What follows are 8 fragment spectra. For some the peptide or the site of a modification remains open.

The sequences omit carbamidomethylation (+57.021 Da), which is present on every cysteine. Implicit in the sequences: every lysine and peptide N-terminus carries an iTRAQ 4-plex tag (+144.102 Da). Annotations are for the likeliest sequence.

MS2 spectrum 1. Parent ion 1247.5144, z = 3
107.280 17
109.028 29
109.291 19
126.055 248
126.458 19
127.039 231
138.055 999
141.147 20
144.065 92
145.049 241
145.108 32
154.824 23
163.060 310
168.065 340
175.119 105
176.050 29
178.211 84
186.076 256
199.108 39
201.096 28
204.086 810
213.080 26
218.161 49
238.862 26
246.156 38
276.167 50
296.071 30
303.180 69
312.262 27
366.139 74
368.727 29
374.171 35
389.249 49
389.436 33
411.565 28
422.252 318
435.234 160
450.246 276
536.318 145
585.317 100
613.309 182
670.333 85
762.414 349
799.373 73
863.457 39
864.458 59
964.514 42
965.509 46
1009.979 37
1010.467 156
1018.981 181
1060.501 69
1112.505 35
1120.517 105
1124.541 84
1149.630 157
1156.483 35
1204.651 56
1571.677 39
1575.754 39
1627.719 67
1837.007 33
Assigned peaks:
oxonium HexNAc fragment 138.06
oxonium HexNAc fragment 144.07
intact tag 145.11
oxonium HexNAc-2H2O 168.07
y1 175.12
oxonium HexNAc-H2O 186.08
internal TP 199.11
oxonium HexNAc 204.09
a1 218.16
b1 246.16
y2 276.17
b2 303.18
oxonium HexHexNAc 366.14
internal PEF 374.17
y3 389.25
a3 422.25
b3 450.25
y4 536.32
a4 585.32
b4 613.31
b5 670.33
y6 762.41
b6 799.37
y7 863.46
y7 13C 864.46
y8 964.51
y8 13C 965.51
Y0(2+) 1018.98
Y1(2+) 1120.52
y9 1124.54
b9-18 1156.48
Hits:
#1 TGFYGEN[Glycan:HexNAc2Hex8]CTTPEFLTR isolated at M+1 (prob. 90%)
Mods: an N-glycan of composition HexNAc2Hex8 on N7; Elemental formula: C151[13C]3H239N24[15N]O79S; Source protein: Prostaglandin G/H synthase 2 (Ptgs2, Q05769); Order not fixed by the main ion series: P11-E12

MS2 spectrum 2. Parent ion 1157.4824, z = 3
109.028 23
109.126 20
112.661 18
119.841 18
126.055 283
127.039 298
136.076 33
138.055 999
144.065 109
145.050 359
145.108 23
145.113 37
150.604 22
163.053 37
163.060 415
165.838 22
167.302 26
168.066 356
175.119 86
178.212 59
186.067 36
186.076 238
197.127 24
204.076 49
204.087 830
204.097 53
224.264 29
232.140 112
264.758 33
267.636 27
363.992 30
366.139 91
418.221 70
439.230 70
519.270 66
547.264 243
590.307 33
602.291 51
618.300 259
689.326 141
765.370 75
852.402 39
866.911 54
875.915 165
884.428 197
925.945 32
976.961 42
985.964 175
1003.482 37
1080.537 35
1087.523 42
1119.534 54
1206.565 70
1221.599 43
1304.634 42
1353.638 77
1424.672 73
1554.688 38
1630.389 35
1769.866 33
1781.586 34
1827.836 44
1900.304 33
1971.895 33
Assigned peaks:
imm(Y) 136.08
oxonium HexNAc fragment 138.06
oxonium HexNAc fragment 144.07
intact tag 145.11
oxonium HexNAc-2H2O 168.07
y1 175.12
oxonium HexNAc-H2O 186.08
oxonium HexNAc 204.09
b1 232.14
oxonium HexHexNAc 366.14
b2 418.22
y3 439.23
a3 519.27
b3 547.26
a4 590.31
y4 602.29
b4 618.30
y5 689.33
b5 765.37
b6 852.40
Y0(2+) 884.43
Y1(2+) 985.96
y8 1003.48
y10 1221.60
Hits:
#1 SWEAFSN[Glycan:HexNAc2Hex8]LSYYTR (prob. 90%)
Mods: an N-glycan of composition HexNAc2Hex8 on N7; Elemental formula: C143[13C]3H220N21[15N]O74; Source protein: Prostaglandin G/H synthase 2 (Ptgs2, Q05769); Order not fixed by the main ion series: N7-L8, Y11-T12

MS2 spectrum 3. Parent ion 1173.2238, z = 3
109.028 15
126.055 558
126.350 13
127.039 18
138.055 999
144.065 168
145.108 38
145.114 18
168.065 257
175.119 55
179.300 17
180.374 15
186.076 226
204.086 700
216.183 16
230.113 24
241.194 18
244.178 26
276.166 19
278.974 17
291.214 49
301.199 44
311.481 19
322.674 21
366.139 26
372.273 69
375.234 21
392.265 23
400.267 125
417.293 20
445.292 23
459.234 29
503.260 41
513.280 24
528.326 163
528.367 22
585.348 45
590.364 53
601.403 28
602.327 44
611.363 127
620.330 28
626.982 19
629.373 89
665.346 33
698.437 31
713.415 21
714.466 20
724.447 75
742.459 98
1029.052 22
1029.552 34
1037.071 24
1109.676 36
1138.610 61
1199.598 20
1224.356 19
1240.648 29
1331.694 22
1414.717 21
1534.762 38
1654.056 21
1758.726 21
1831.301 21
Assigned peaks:
oxonium HexNAc fragment 138.06
oxonium HexNAc fragment 144.07
intact tag 145.11
oxonium HexNAc-2H2O 168.07
y1 175.12
oxonium HexNAc-H2O 186.08
oxonium HexNAc 204.09
a1 216.18
internal QT 230.11
b1 244.18
y2 276.17
b2 301.20
oxonium HexHexNAc 366.14
a3 372.27
y3 375.23
b3 400.27
b4 528.33
y5 601.40
b5-18 611.36
b5 629.37
y6-17 713.42
a6 714.47
b6-18 724.45
b6 742.46
Y0(2+) 1037.07
Y1(2+) 1138.61
Hits:
#1 VGVQTLPDNSTSELLVTR with an N-glycan of about 1445 Da, composition not settled (prob. 90%)

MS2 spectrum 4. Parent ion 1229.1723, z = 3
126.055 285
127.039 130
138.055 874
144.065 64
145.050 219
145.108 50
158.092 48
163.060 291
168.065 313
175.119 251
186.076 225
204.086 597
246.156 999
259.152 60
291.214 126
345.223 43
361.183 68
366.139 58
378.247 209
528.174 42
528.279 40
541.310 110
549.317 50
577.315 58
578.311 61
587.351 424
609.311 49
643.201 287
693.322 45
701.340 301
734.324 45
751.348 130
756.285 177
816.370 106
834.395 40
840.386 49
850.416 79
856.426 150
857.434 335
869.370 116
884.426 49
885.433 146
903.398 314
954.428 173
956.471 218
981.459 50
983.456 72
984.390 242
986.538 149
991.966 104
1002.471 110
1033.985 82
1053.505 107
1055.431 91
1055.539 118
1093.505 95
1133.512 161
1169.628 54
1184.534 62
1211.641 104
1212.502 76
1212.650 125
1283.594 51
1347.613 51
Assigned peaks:
oxonium HexNAc fragment 138.06
oxonium HexNAc fragment 144.07
intact tag 145.11
oxonium HexNAc-2H2O 168.07
oxonium HexNAc-H2O 186.08
oxonium HexNAc 204.09
b1 259.15
y1 291.21
oxonium HexHexNAc 366.14
y2 378.25
y3 541.31
y4 701.34
b6-17 734.32
b6 751.35
y5 816.37
b7 850.42
y6 903.40
b8 981.46
Y0(2+) 991.97
y7 1002.47
Y1(2+) 1093.51
y8 1133.51
Hits:
#1 N[Glycan:HexNAc2Hex8]SSGFNVMVSDCYSK (prob. 90%)
Mods: an N-glycan of composition HexNAc2Hex8 on N1; Elemental formula: C142[13C]6H237N23[15N]2O78S2; Source protein: Lymphocyte antigen 6 complex locus protein G5c (Ly6g5c, Q8K1T5); Order not fixed by the main ion series: S2-N6

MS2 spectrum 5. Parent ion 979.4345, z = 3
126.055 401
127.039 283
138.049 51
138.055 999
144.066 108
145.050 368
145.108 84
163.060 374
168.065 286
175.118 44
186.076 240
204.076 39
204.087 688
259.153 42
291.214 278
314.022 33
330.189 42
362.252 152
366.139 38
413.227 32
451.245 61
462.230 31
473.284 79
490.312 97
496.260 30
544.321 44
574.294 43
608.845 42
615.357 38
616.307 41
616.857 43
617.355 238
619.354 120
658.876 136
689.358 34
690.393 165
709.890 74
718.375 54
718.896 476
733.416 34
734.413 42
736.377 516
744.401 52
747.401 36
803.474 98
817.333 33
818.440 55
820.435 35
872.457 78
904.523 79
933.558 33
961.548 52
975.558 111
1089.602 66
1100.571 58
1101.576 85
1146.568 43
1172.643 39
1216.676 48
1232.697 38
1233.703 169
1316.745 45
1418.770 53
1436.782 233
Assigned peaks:
oxonium HexNAc fragment 138.06
oxonium HexNAc fragment 144.07
intact tag 145.11
oxonium HexNAc-2H2O 168.07
oxonium HexNAc-H2O 186.08
oxonium HexNAc 204.09
b1 259.15
y1 291.21
b2 330.19
y2 362.25
oxonium HexHexNAc 366.14
b3-18 413.23
y3-17 473.28
y3 490.31
b4 544.32
b5 615.36
Y0(2+) 617.36
y4 619.35
y5 690.39
Y1(2+) 718.90
b6 744.40
y6 803.47
Y2(2+) 820.44
b7 872.46
y7 904.52
y8 975.56
Y0 1233.70
Y1 1436.78
Hits:
#1 N[Glycan:HexNAc2Hex8]ATLAEQAK (prob. 90%)
Mods: an N-glycan of composition HexNAc2Hex8 on N1; Elemental formula: C111[13C]6H198N16[15N]2O67; Source protein: Hypoxia up-regulated protein 1 (Hyou1, Q9JKR6); Order not fixed by the main ion series: none

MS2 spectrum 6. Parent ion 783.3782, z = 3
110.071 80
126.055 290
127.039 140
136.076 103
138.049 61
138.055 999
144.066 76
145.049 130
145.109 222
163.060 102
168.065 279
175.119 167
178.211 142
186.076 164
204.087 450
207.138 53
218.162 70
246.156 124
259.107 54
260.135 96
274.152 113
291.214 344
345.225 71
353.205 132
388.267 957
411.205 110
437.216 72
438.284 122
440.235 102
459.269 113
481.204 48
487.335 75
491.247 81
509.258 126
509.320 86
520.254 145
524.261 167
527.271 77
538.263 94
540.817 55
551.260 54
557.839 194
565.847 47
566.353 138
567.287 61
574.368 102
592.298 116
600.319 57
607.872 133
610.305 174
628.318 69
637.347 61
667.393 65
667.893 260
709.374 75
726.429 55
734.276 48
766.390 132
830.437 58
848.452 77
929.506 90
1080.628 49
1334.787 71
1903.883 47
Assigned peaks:
oxonium HexNAc fragment 138.06
oxonium HexNAc fragment 144.07
intact tag 145.11
oxonium HexNAc-2H2O 168.07
oxonium HexNAc-H2O 186.08
oxonium HexNAc 204.09
a1 218.16
b1 246.16
y1 291.21
b2 345.23
y2 388.27
b3 459.27
y3 487.34
Y0(2+) 566.35
y4 574.37
Y1(2+) 667.89
b6-18 726.43
Y1 1334.79
Hits:
#1 TVN[Glycan:HexNAc2Hex5]VSVPK (prob. 90%)
Mods: an N-glycan of composition HexNAc2Hex5 on N3; Elemental formula: C91[13C]6H166N14[15N]2O49; Source protein: Lipid scramblase CLPTM1L (Clptm1l, Q8BXA5); Order not fixed by the main ion series: none

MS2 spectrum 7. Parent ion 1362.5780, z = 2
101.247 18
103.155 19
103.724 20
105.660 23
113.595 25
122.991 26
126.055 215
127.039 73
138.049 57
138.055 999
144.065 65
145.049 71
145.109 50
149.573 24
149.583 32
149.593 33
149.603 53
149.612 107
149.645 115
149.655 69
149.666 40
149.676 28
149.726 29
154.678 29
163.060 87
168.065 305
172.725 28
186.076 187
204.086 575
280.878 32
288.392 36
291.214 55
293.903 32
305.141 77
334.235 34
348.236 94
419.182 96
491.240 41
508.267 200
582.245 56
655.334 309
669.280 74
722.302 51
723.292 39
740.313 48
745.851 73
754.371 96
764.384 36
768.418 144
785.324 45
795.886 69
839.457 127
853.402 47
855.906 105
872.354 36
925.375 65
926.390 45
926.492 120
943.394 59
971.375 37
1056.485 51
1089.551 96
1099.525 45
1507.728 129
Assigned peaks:
oxonium HexNAc fragment 138.06
oxonium HexNAc fragment 144.07
intact tag 145.11
oxonium HexNAc-2H2O 168.07
oxonium HexNAc-H2O 186.08
oxonium HexNAc 204.09
y1 291.21
b1 305.14
y2 348.24
b2 419.18
y3-17 491.24
y3 508.27
b3 582.25
y4 655.33
b4 669.28
b5-18 722.30
b5-17 723.29
b5 740.31
Y0(2+) 754.37
y5 768.42
y6 839.46
b6 853.40
Y1(2+) 855.91
y7 926.49
y8 1089.55
Y0 1507.73
Hits:
#1 CN[Glycan:HexNAc2Hex5]YSAIFCGK (prob. 90%)
Mods: an N-glycan of composition HexNAc2Hex5 on N2; Elemental formula: C106[13C]6H178N18[15N]2O53S2; Source protein: A disintegrin and metallopeptidase domain 3 (Adam3, F8VQ03); Order not fixed by the main ion series: none

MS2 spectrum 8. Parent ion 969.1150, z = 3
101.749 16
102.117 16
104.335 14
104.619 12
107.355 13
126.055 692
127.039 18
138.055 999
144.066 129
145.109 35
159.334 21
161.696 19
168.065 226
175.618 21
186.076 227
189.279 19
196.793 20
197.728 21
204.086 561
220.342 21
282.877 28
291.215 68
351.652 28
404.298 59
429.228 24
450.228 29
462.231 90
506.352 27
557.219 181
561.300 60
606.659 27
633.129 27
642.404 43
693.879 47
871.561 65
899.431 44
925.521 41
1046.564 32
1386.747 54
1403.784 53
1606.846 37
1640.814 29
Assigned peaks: no assignments
Hits: unknown

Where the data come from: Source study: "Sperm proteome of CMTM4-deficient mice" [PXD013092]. In terms of species, the sample is from Mus musculus. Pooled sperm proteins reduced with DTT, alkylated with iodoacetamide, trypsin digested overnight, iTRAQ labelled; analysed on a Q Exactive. Sample details: material: sperm; itraq mix: Cmtm4 knockout and wild type. Protease for the digest: trypsin. For these measurements the instrument was Q Exactive.